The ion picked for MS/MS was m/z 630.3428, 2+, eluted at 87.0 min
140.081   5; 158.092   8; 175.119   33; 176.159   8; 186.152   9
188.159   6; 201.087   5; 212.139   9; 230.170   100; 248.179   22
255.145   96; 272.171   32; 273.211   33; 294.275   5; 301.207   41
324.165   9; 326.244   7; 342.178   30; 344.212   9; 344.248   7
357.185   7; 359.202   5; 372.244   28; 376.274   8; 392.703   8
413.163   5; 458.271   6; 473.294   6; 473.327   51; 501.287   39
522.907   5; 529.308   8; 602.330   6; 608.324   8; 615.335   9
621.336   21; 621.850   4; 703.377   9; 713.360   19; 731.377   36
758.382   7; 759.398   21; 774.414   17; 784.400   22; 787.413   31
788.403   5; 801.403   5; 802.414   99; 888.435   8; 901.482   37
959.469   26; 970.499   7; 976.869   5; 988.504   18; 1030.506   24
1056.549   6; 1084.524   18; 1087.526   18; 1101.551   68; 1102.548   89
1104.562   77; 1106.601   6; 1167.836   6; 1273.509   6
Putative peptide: [TMT6plex]-AAEETAVSPR, 0.99
Molecular formula: C50[13C]4H91N14[15N]O19
Monoisotopic mass: 1258.6720 Da
Precursor mass error: -0.8 ppm
Share of listed intensity explained: 59%
Bond coverage: 8 of 9
Taxon: Homo sapiens
Termini: one end was not made by the enzyme
Peaks accounted for: [(158.092, "y1-17"), (175.119, "y1"), (201.087, "int AE"), (230.170, "intact tag"), (255.145, "y2-17"), (272.171, "y2"), (273.211, "a1"), (301.207, "b1"), (342.178, "y3-17"), (344.248, "a2"), (359.202, "y3"), (372.244, "b2"), (458.271, "y4"), (473.294, "a3"), (501.287, "b3"), (529.308, "y5"), (621.336, "prec-18^2"), (703.377, "a5"), (713.360, "b5-18"), (731.377, "b5"), (759.398, "y7"), (774.414, "a6"), (784.400, "b6-18"), (802.414, "b6"), (888.435, "y8"), (901.482, "b7"), (959.469, "y9"), (970.499, "b8-18"), (988.504, "b8")]

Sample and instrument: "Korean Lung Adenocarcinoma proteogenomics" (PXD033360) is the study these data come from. The sample derives from Homo sapiens. Recorded for this sample: material: lung tissue; clinical group: never-smoker lung adenocarcinoma without EGFR or ALK alteration; extract: tryptic peptides, high-pH reversed-phase fraction, global proteome; fraction: 7. Proteins were subjected to digestion with trypsin. Recorded with HCD fragmentation (instrument: Q Exactive).